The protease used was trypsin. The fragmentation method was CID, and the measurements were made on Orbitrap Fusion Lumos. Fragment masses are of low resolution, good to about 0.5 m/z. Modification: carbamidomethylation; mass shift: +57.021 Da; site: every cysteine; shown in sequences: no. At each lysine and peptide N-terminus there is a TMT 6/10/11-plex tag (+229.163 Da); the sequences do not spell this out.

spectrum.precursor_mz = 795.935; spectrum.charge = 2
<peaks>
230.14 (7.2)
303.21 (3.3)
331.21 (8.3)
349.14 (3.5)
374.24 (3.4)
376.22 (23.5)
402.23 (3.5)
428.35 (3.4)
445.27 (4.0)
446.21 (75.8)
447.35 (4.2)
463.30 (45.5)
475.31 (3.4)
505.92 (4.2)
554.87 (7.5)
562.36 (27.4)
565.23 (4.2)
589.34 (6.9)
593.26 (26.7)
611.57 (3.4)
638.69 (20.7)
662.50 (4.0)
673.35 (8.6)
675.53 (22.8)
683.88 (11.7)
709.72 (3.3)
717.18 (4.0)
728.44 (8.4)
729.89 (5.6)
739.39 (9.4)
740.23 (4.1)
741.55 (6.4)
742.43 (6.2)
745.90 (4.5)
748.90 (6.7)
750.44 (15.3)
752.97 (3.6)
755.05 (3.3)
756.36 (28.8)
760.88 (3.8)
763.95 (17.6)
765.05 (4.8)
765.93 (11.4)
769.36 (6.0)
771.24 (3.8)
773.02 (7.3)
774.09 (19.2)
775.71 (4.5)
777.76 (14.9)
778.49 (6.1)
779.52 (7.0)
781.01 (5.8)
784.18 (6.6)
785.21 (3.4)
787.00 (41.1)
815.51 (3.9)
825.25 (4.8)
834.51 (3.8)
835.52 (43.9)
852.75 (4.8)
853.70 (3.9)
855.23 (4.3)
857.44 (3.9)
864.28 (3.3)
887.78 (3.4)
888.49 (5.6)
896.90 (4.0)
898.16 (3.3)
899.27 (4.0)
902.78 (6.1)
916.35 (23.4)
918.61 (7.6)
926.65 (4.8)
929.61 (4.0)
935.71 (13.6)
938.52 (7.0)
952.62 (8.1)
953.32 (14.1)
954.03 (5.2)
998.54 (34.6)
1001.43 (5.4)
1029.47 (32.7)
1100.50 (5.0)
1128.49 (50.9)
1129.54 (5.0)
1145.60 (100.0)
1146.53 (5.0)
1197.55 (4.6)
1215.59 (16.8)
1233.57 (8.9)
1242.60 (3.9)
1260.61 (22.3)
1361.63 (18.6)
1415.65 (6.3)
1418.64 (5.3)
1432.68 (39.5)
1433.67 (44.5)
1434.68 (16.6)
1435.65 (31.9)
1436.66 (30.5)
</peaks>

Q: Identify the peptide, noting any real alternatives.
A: TDFYCLVSK 99%

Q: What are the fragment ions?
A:
303.21	a1
331.21	b1
376.22	y1
428.35	b2-18
445.27	y2-18
446.21	b2
447.35	b2 M+1
463.30	y2
562.36	y3
565.23	a3
593.26	b3
675.53	y4
756.36	b4
787.00	prec-18(2+)
835.52	y5
916.35	b5
998.54	y6
1001.43	a6
1029.47	b6
1100.50	a7
1128.49	b7
1129.54	b7 M+1
1145.60	y7
1146.53	y7 M+1
1197.55	b8-18
1215.59	b8
1242.60	y8-18
1260.61	y8

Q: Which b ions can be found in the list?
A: b1, b2, b3, b4, b5, b6, b7 and b8.

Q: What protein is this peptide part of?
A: Single Ig IL-1-related receptor (SIGIRR, Q6IA17), residues 399 to 407.

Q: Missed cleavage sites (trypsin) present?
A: None were missed.